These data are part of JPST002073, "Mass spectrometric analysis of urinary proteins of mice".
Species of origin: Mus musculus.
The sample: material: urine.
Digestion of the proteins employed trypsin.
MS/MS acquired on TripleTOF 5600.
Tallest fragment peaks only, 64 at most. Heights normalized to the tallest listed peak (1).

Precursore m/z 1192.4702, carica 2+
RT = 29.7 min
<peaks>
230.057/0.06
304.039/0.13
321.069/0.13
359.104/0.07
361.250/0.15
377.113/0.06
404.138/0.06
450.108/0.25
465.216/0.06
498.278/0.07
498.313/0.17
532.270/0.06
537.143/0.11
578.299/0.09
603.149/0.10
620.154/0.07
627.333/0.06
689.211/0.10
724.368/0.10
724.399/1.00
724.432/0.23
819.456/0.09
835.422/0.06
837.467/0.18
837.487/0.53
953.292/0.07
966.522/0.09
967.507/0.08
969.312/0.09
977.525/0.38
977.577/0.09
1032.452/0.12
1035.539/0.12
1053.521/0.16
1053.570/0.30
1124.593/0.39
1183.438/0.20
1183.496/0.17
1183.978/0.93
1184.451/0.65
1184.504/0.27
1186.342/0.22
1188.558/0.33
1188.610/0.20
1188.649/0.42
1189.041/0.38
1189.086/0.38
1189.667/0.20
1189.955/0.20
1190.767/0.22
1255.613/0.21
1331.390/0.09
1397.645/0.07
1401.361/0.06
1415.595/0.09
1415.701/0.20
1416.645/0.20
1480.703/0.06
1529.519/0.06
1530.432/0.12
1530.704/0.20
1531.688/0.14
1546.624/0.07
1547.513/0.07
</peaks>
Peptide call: C(cam)C(cam)ESTSEDC(cam)MASELPEHTIK (0.99)
Chemical formula: C93H150N26O39S4
Precursor mass error: -7.5 ppm
Intensity explained: 43%
Bonds covered: 13 of 19
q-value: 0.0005
Protein's organism: Mus musculus
Order not fixed by the main ion series: T5-E7, P15-E16, T18-K20
Matched peaks: 724.399 y6 | 1183.978 precursor-NH3 2+ | 837.487 y7 | 1124.593 y10 | 1053.570 y9 | 450.108 b3 | 1255.613 y11 | 1530.704 y13 | 498.313 y4 | 1183.496 precursor-H2O 2+ | 361.250 y3 | 321.069 b2 | 1032.452 y18 2+ | 1035.539 y9-H2O | 537.143 b4 | 969.312 b8 | 819.456 y7-H2O | 966.522 y8 | 1331.390 b11 | 1397.645 y12-H2O | 359.104 C(cam)ES-H2O internal | 377.113 C(cam)ES internal